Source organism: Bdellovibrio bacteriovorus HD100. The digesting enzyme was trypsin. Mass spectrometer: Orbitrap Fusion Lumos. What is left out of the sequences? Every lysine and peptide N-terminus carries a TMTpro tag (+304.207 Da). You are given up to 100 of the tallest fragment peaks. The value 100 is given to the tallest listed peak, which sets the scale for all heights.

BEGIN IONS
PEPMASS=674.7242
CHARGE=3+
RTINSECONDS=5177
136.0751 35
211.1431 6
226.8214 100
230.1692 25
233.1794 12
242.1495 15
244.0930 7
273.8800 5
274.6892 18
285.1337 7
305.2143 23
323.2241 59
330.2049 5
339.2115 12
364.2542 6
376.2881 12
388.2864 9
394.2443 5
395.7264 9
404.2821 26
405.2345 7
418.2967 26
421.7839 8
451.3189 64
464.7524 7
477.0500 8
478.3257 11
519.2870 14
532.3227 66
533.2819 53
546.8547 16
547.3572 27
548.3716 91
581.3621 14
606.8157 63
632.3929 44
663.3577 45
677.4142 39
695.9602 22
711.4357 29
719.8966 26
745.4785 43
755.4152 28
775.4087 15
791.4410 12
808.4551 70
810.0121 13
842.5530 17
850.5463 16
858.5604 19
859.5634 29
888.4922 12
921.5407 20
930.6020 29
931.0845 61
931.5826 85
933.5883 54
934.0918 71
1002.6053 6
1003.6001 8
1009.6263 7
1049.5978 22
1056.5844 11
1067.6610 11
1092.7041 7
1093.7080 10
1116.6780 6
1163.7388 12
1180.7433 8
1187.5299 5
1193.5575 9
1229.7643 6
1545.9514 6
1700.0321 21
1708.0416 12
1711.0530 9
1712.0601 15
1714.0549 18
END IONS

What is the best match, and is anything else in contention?
* TIGTMLQYVYPK, probability 98%

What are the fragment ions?
136.0751 is immonium Y | 274.6892 is y2++ | 305.2143 is intact tag | 451.3189 is y1 | 548.3716 is y2 | 677.4142 is b4 | 711.4357 is y3 | 808.4551 is b5 | 921.5407 is b6 | 1049.5978 is b7

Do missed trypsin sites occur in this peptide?
It has none.

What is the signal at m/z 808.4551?
At m/z 808.4551 the ion is b5, which denotes the first 5 residues (TIGTM), charge 1+.

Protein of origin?
Putative amino acid ABC transporter (Bd1349, Q6MNB1), residues 131 to 142.

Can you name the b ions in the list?
b4, b5, b6 and b7.